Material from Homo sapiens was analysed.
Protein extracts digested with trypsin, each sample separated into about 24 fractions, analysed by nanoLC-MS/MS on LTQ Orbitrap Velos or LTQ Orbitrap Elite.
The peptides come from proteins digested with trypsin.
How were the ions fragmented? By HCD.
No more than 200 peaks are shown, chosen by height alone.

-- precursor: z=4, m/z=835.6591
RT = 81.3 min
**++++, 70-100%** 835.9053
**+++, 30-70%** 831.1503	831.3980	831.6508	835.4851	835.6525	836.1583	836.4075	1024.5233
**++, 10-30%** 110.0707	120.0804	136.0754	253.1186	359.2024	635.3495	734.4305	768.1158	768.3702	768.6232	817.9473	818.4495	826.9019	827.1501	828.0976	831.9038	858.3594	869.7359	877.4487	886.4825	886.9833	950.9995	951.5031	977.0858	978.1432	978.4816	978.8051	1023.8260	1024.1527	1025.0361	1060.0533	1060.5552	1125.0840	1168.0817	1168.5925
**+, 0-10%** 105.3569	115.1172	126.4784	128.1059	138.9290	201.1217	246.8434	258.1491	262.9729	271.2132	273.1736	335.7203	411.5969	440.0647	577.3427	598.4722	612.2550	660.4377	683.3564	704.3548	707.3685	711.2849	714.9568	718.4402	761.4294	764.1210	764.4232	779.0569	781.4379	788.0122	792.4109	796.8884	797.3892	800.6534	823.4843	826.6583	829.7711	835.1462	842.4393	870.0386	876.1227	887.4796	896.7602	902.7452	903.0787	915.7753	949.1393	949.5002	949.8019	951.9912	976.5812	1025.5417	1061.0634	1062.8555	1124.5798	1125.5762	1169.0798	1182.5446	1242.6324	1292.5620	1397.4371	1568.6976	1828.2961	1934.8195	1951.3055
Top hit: [Acetyl]-LDHSTDFFSEAFEHNGRPYSLLVYIPSR
Estimated confidence: 0.99
Mods: acetylation on the N-terminus
Formula: C153H219N39O46
Matched intensity: 64%
Backbone bonds with an ion: 15 of 27
Species: Homo sapiens
Precursor neutral mass: 3338.607 Da
Stretches of unproven order: L1-D2, T5-D6, N15-L22, Y24-I25, P26-R28
What each peak is:
ion	m/z
H immonium	110.0707
F immonium	120.0804
a1+	128.1059
Y immonium	136.0754
int SL	201.1217
b2-H2O+	253.1186
y3+	359.2024
y5+	635.3495
y17+++	683.3564
b6+	711.2849
y6+	734.4305
y20+++	779.0569
y14++	817.9473
y14++ M+1	818.4495
y21+++	828.0976
p-H2O++++	831.1503
p-NH3++++	831.3980
p-NH3++++ M+1	831.6508
p-NH3++++ M+2	831.9038
p++++	835.6525
p++++ M+1	835.9053
p++++ M+2	836.1583
p++++ M+3	836.4075
b7+	858.3594
y15++	886.4825
y15++ M+1	886.9833
y15++ M+2	887.4796
y24+++	949.1393
y16++	950.9995
y16++ M+1	951.5031
y25+++	978.1432
y25+++ M+1	978.4816
y26+++	1023.8260
y26+++ M+1	1024.1527
y17++	1024.5233
y18++	1060.0533
y18++ M+1	1060.5552
y18++ M+2	1061.0634
y19++	1124.5798
y19++ M+1	1125.0840
y19++ M+2	1125.5762
y20++	1168.0817
y20++ M+1	1168.5925
b11+	1292.5620